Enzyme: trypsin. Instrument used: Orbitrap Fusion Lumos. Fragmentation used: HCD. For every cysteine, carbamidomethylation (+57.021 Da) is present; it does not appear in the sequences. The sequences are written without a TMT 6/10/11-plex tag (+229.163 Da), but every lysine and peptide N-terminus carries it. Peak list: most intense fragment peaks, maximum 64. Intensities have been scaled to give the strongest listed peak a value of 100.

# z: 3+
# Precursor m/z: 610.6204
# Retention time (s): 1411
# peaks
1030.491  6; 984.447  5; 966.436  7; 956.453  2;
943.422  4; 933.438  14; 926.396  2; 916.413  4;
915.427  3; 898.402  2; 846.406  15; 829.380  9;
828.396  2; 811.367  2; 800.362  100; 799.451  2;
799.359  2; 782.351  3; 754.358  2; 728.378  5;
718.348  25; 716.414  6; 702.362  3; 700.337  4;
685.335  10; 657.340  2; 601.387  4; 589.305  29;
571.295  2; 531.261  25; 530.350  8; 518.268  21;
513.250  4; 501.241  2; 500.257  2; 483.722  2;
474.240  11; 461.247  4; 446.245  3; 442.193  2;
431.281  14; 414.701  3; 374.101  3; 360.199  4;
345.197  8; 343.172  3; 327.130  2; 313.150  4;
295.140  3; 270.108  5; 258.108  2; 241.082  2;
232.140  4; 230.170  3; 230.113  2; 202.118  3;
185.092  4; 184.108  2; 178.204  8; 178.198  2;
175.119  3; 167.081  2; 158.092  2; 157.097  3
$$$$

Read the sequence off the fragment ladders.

The precursor ion at m/z 610.6204 carries charge 3+, so its neutral mass is 1828.839 Da.

Here is the y series, read from the C-terminus and starting from water plus a proton (19.018):
y1 175.119: +156.101 = R
y2 232.140: +57.021 = G
y3 360.199: +128.059 = Q
y4 461.247: +101.048 = T
y5 518.268: +57.021 = G
y6 589.305: +71.037 = A
y7 718.348: +129.043 = E
y8 846.406: +128.058 = Q
y9 933.438: +87.032 = S
y10 1030.491: +97.053 = P
Whole peptide (MH+) minus the last y ion: 799.36 = a gap (residues unknown)

b-ion series, N-terminus onward, starting at 1.007 (a proton):
b1 345.197: +344.190 = D with the terminal +229.16
b2 474.240: +129.043 = E
b3 531.261: +57.021 = G
b5 685.335: +154.074 = possibly G + P (order not shown)
b6 800.362: +115.027 = D
b8 984.447: +184.085 = possibly P + S (order not shown)

That gives DEG(154.074 Da)DPSQEAGTQGR; these steps do not settle the rest.

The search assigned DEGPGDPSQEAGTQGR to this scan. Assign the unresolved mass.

PG weighs 154.074, for the gap of 154.074.
Its calculated mass is 1828.839 Da, and the precursor gives 1828.839.

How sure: 99%
Fragment matches: 157.097 PS-CO internal | 158.092 y1-NH3 | 167.081 PS-H2O internal | 175.119 y1 | 185.092 PS internal | 202.118 TQ-CO internal | 230.113 TQ internal | 230.170 tag ion | 232.140 y2 | 258.108 QE internal | 270.108 PGD internal | 295.140 PSQ-H2O internal | 313.150 PSQ internal | 327.130 GPGD internal | 343.172 y3-NH3 | 345.197 b1 | 360.199 y3 | 414.701 y8-H2O++ | 442.193 PSQE internal | 446.245 a2 | 461.247 y4 | 474.240 b2 | 500.257 y5-H2O | 501.241 y5-NH3 | 513.250 b3-H2O | 518.268 y5 | 531.261 b3 | 571.295 y6-H2O | 589.305 y6 | 657.340 a5 | 685.335 b5 | 700.337 y7-H2O | 718.348 y7 | 782.351 b6-H2O | 800.362 b6 | 828.396 y8-H2O | 829.380 y8-NH3 | 846.406 y8 | 915.427 y9-H2O | 916.413 y9-NH3 | 933.438 y9 | 956.453 a8 | 966.436 b8-H2O | 984.447 b8 | 1030.491 y10